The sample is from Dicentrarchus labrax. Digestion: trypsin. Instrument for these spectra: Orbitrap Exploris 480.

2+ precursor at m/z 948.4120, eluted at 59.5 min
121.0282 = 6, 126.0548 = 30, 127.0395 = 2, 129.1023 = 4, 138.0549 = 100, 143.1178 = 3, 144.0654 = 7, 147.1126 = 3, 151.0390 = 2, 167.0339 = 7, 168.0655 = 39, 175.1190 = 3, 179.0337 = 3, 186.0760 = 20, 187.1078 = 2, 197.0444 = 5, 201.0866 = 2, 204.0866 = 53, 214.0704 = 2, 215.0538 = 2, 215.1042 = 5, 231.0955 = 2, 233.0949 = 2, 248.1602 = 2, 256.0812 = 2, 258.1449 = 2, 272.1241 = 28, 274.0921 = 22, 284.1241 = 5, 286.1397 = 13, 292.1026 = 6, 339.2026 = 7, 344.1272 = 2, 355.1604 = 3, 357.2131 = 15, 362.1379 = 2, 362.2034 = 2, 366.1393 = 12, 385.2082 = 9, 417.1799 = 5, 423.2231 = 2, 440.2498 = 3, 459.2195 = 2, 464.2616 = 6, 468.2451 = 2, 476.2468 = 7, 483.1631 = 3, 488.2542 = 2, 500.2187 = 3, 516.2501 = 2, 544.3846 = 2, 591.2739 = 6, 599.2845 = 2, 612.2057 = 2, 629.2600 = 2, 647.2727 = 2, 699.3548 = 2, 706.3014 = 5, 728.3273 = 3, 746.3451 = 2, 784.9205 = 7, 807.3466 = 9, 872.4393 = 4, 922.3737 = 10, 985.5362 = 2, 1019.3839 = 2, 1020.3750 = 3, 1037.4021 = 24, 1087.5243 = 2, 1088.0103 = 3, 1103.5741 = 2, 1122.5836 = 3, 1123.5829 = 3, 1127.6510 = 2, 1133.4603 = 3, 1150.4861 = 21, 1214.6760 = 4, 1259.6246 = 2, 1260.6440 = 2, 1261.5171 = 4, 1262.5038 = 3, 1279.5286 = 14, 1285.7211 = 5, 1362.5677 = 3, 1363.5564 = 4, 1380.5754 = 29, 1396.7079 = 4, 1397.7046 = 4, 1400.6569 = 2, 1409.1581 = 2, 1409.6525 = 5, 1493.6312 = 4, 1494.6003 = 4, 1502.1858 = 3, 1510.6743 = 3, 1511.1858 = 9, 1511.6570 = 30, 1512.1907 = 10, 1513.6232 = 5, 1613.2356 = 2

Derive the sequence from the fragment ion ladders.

The precursor appears at m/z 948.4120 with charge 2+; its neutral mass is 1894.809 Da.

y ladder from the C-terminus, baseline water + proton = 19.018:
y1 147.1126: +128.0948 = K
y2 248.1602: +101.0476 = T
y3 362.2034: +114.0432 = N
y4 476.2468: +114.0434 = N
y5 591.2739: +115.0271 = D
y6 706.3014: +115.0275 = D
y7 807.3466: +101.0452 = T
y8 922.3737: +115.0271 = D
y9 1037.4021: +115.0284 = D
y10 1150.4861: +113.0840 = L/I
y11 1279.5286: +129.0425 = E
y12 1380.5754: +101.0468 = T
Gap from the last y ion to MH+: 515.24 = a stretch of undetermined residues

b fragments, read from the N-terminus, starting with one proton (1.007):
b2 215.1042: +214.0969 = a mass that would fit D + V
b3 272.1241: +57.0199 = G
b4 385.2082: +113.0841 = L/I
b5 516.2501: +131.0419 = M
b7 746.3451: +230.0950 = a mass that would fit E + T, or M + V

Together the steps give [214.0969]GLMTELDDTDDNNTK, with each open stretch written as its mass. Any L could be I.

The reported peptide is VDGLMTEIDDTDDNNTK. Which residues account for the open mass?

VD accounts for the 214.0969 gap (calc. 214.095).
The whole peptide comes to 1894.810 Da, against 1894.809 measured.

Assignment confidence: 0.99
Identified fragments:
129.1023	y1-H2O
147.1126	y1
187.1078	a2
215.1042	b2
248.1602	y2
272.1241	b3
286.1397	int DGL
344.1272	int MTE-H2O
357.2131	a4
362.1379	int MTE
362.2034	y3
385.2082	b4
417.1799	int DGLM
459.2195	y4-NH3
476.2468	y4
488.2542	a5
516.2501	b5
591.2739	y5
599.2845	b6-H2O
706.3014	y6
728.3273	b7-H2O
746.3451	b7
807.3466	y7
922.3737	y8
1019.3839	y9-H2O
1020.3750	y9-NH3
1037.4021	y9
1133.4603	y10-NH3
1150.4861	y10
1261.5171	y11-H2O
1262.5038	y11-NH3
1279.5286	y11
1362.5677	y12-H2O
1363.5564	y12-NH3
1380.5754	y12
1494.6003	y13-NH3